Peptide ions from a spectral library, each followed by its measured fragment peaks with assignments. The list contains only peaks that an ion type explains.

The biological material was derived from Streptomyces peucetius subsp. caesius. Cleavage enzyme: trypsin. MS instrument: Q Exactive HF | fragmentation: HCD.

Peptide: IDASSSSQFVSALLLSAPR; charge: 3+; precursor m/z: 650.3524
141.103(3) (int. AP-CO)
158.093(5) (y1-NH3)
159.077(7) (int. AS)
169.098(6) (int. AP)
175.119(26) (y1)
187.072(3) (int. DA)
199.181(13) (int. LL-CO)
201.124(15) (a2)
216.099(5) (int. SQ)
227.176(8) (int. LL)
229.118(32) (b2)
240.136(3) (int. VSA-H2O)
255.145(39) (y2-NH3)
258.145(2) (int. VSA)
272.172(26) (y2)
285.120(2) (int. SSQ-H2O)
300.157(8) (b3)
303.131(3) (int. SSQ)
326.183(6) (y3-NH3)
343.209(35) (y3)
363.168(2) (int. SQF)
369.177(5) (b4-H2O)
385.246(5) (y7++)
387.189(6) (b4)
412.229(3) (y4-H2O)
413.219(2) (y4-NH3)
430.241(93) (y4)
450.196(2) (int. SSQF)
456.210(6) (b5-H2O)
474.217(3) (b5)
525.314(6) (y5-H2O)
543.326(100) (y5)
656.410(69) (y6)
758.331(7) (b8-H2O)
759.324(2) (b8-NH3)
769.495(30) (y7)
776.342(16) (b8)
840.530(14) (y8)
923.404(11) (b9)
927.563(54) (y9)
1022.472(4) (b10)
1026.635(14) (y10)
1091.503(6) (b11-H2O)
1162.540(5) (b12-H2O)
1173.702(8) (y11)
1180.551(4) (b12)
How sure: 99%

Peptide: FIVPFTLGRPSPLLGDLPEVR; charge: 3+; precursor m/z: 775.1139
169.133(7) (int. VP-CO)
171.113(3) (int. LG)
175.119(15) (y1)
183.149(5) (int. PL-CO)
185.092(1) (int. PS)
197.128(8) (int. VP)
211.145(3) (int. PL)
215.139(2) (int. TL)
217.134(19) (int. PF-CO)
227.103(2) (int. PE)
229.119(2) (int. DL)
233.165(100) (a2)
245.129(11) (int. PF)
249.125(2) (int. FT)
257.161(2) (y2-NH3)
261.160(69) (b2)
274.187(31) (y2)
286.139(2) (int. LGD)
328.166(3) (int. PFT-H2O)
340.187(2) (int. LPE)
344.198(2) (int. VPF)
346.178(6) (int. PFT)
360.228(5) (b3)
403.233(2) (y3)
459.258(1) (int. PFTL)
483.257(3) (y4-NH3)
500.283(13) (y4)
596.340(2) (y5-NH3)
613.368(54) (y5)
655.368(2) (y18+++)
672.388(6) (int. PFTLGR)
724.906(1) (y13++)
728.392(4) (y6)
753.426(8) (y14++)
785.417(14) (y7)
800.458(2) (b7-H2O)
809.971(6) (y15++)
851.476(4) (y16-H2O++)
860.493(20) (y16++)
898.496(6) (y8)
925.501(3) (y17-NH3++)
934.029(15) (y17++)
973.535(2) (y18-H2O++)
974.044(4) (y18-NH3++)
982.554(74) (y18++)
1032.093(12) (y19++)
1066.602(4) (b20-NH3++)
1108.632(5) (y10)
1292.719(10) (y12)
How sure: 99%

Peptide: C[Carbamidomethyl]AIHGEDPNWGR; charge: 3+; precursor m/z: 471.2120
102.055(24) (imm E)
110.072(100) (imm H)
133.043(23) (a1)
158.093(18) (y1-NH3)
159.092(38) (imm W)
167.093(32) (int. HG-CO)
175.120(53) (y1)
195.089(11) (int. HG)
204.080(32) (a2)
212.103(14) (int. PN)
223.155(27) (int. IH-CO)
232.075(27) (b2)
232.141(52) (y2)
251.150(30) (int. IH)
306.648(22) (y5-NH3++)
308.170(29) (int. IHG)
315.163(14) (y5++)
345.159(12) (b3)
392.158(13) (b7++)
418.222(66) (y3)
437.203(9) (y7++)
454.223(9) (a4)
482.216(9) (b4)
515.240(25) (y4-NH3)
532.260(54) (y4)
534.239(12) (y9++)
612.291(29) (y5-NH3)
629.317(68) (y5)
668.283(11) (b6)
783.311(38) (b7)
913.376(13) (y8-NH3)
How sure: 98%

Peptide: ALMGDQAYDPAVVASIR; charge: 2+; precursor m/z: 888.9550
136.076(28) (imm Y)
141.102(3) (int. PA-CO)
157.134(14) (a2)
169.097(4) (int. PA)
173.057(2) (int. GD)
175.119(13) (y1)
185.128(15) (b2)
200.104(3) (int. QA)
201.124(3) (int. SI)
244.094(6) (int. DQ)
258.145(5) (int. VAS)
301.116(7) (int. GDQ)
304.097(13) (int. MGD)
315.130(3) (int. DQA)
316.170(3) (b3)
350.134(3) (int. AYD)
372.151(6) (int. GDQA)
375.237(6) (y3)
432.155(6) (int. MGDQ)
446.274(14) (y4)
488.219(3) (b5)
545.343(16) (y5)
644.412(5) (y6)
669.308(3) (b7-H2O)
687.327(5) (b7)
812.500(100) (y8)
853.443(3) (y16++)
927.532(28) (y9)
1090.587(42) (y10)
1161.630(27) (y11)
1272.655(6) (y12-NH3)
1289.682(7) (y12)
1404.700(3) (y13)
1461.745(10) (y14)
1592.765(2) (y15)
How sure: 99%

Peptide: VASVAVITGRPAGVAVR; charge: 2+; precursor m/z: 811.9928
112.087(6) (imm R-NH3)
143.118(8) (a2)
157.109(7) (y1-H2O)
158.092(10) (y1-NH3)
159.077(5) (int. AS)
171.113(24) (b2)
175.119(100) (y1)
187.108(6) (int. SV)
226.119(12) (int. PAG)
240.135(20) (b3-H2O)
258.147(31) (b3)
274.188(7) (y2)
284.197(7) (int. AVI)
329.181(14) (int. ASVA)
329.221(8) (a4)
339.204(13) (b4-H2O)
357.214(17) (b4)
400.254(8) (a5)
410.240(14) (b5-H2O)
428.250(14) (b5)
509.303(7) (b6-H2O)
527.318(9) (b6)
548.840(7) (y11++)
669.406(30) (y7)
802.987(25) (p-H2O++)
803.479(18) (p-NH3++)
865.507(20) (y9-NH3)
954.572(18) (b10)
966.547(44) (y10-NH3)
983.581(8) (y10)
1079.640(34) (y11-NH3)
1096.666(7) (y11)
1178.702(13) (y12-NH3)
1249.739(21) (y13-NH3)
1420.868(25) (a16)
1448.883(27) (b16)
How sure: 99%